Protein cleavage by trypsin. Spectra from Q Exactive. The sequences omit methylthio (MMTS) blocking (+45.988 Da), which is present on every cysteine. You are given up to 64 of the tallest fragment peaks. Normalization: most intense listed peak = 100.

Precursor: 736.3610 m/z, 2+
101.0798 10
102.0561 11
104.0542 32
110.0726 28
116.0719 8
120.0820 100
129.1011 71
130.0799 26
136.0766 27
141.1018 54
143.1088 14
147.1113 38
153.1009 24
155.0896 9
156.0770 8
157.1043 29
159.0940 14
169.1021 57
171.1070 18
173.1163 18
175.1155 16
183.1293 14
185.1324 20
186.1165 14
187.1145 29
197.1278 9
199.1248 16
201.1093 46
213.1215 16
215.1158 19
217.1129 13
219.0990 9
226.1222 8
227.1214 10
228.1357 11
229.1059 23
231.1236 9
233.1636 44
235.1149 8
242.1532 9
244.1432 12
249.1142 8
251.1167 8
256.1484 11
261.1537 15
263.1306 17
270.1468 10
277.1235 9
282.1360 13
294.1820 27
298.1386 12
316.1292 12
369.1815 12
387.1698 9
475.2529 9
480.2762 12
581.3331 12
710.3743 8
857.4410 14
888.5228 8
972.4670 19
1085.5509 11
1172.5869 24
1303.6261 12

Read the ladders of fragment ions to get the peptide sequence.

Neutral precursor mass: 1470.707 Da, from m/z 736.3610 at charge 2+.

Beginning at water plus a proton (19.018), read the y ions from the C-terminus:
y1 147.1113: +128.0935 = K
y2 294.1820: +147.0707 = F
y? 480.2762: +186.0942 = perhaps W, or S + V (order unknown)
y? 581.3331: +101.0569 = T
y? 710.3743: +129.0412 = E
y? 857.4410: +147.0667 = F
y? 972.4670: +115.0260 = D
y? 1085.5509: +113.0839 = L/I
y? 1172.5869: +87.0360 = S
y? 1303.6261: +131.0392 = M
Taking the last y ion from MH+ leaves 168.09 = perhaps A + P (order unknown)

From these steps alone: [168.09 Da]MSLDFET[186.0942 Da]FK. Leu and Ile weigh the same, so both are written L.

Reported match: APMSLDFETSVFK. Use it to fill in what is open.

The gap of 168.09 is AP, calculated 168.090.
The gap of 186.0942 is SV, calculated 186.100.
Total: 1470.706 Da calculated, 1470.707 Da from the precursor.

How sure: 99%
Peak assignments: {"102.0561": "imm(E)", "104.0542": "imm(M)", "120.0820": "imm(F)", "129.1011": "y1-H2O", "141.1018": "a2", "147.1113": "y1", "294.1820": "y2", "387.1698": "b4", "480.2762": "y4", "581.3331": "y5", "710.3743": "y6", "857.4410": "y7", "972.4670": "y8", "1085.5509": "y9", "1172.5869": "y10", "1303.6261": "y11"}